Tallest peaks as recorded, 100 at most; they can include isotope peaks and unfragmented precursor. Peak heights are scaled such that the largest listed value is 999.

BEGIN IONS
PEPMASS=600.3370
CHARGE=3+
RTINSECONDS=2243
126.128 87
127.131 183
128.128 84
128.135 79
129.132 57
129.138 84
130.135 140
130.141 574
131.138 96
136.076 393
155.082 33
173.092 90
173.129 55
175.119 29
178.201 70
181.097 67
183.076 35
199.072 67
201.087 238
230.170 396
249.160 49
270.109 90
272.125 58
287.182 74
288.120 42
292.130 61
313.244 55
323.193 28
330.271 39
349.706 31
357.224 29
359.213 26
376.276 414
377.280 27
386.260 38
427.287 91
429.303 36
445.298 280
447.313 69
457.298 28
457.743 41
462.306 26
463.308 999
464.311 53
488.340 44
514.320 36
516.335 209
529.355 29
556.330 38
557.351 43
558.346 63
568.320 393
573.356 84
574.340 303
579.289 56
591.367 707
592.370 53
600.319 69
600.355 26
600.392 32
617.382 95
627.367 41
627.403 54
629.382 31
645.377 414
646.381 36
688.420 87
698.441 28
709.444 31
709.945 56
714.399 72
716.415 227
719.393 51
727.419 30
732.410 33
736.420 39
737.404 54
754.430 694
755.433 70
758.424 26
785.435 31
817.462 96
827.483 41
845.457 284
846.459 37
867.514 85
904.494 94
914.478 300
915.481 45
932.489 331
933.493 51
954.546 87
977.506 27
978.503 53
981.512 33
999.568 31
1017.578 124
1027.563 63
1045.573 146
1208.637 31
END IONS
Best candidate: SK[+229.1629]AEAESLYQSK[+229.1629] 99%
PTMs: a TMT 6/10/11-plex tag on K2 and a TMT 6/10/11-plex tag on K12
Formula: C73[13C]8H133N17[15N]2O26
Calculated monoisotopic mass: 1797.9878 Da
Precursor error: +0.7 ppm
Bonds covered: 10 of 11
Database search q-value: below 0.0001
Protein: Keratin, type II cytoskeletal 1 (KRT1, P04264)
Residues: 365-376
Taxon: Homo sapiens
Order taken from the database: S1-K2
Peak identities: 126.13 is reporter ion; 127.13 is reporter ion; 128.13 is reporter ion; 128.14 is reporter ion; 129.13 is reporter ion; 129.14 is reporter ion; 130.14 is reporter ion; 130.14 is reporter ion; 131.14 is reporter ion; 136.08 is Imm-Y; 173.09 is AE-CO internal; 183.08 is AE-H2O internal; 201.09 is AE internal; 230.17 is cleaved tag; 270.11 is AES-H2O internal; 272.13 is AEA internal; 287.18 is y3-H2O^2; 288.12 is AES internal; 292.13 is YQ internal; 323.19 is b4^2; 349.71 is b5-H2O^2; 376.28 is y1; 377.28 is y1 13C; 427.29 is b2-H2O; 429.30 is K[+229.1629]A internal; 445.30 is b2; 457.74 is b7-H2O^2; 463.31 is y2; 464.31 is y2 13C; 488.34 is a3; 516.34 is b3; 558.35 is K[+229.1629]AE internal; 573.36 is y3-H2O; 574.34 is y3-NH3; 591.37 is y3; 592.37 is y3 13C; 617.38 is a4; 627.37 is b4-H2O; 629.38 is K[+229.1629]AEA internal; 645.38 is b4; 646.38 is b4 13C; 688.42 is a5; 716.42 is b5; 736.42 is y4-H2O; 737.40 is y4-NH3; 754.43 is y4; 755.43 is y4 13C; 817.46 is a6; 845.46 is b6; 846.46 is b6 13C; 867.51 is y5; 904.49 is a7; 914.48 is b7-H2O; 915.48 is b7-H2O 13C; 932.49 is b7; 933.49 is b7 13C; 954.55 is y6; 1017.58 is a8; 1027.56 is b8-H2O; 1045.57 is b8; 1208.64 is b9

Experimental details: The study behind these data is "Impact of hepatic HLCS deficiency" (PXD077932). The sample derives from Mus musculus. Recorded for this sample: run type: fraction series; material: liver; genotype: Hlcs floxed; time: 24 h fasted; tmt mix: eGFP-injected control and iCre-injected Hlcs liver knockout; fraction: 15. Digested with trypsin. Acquisition: HCD on Orbitrap Fusion Lumos.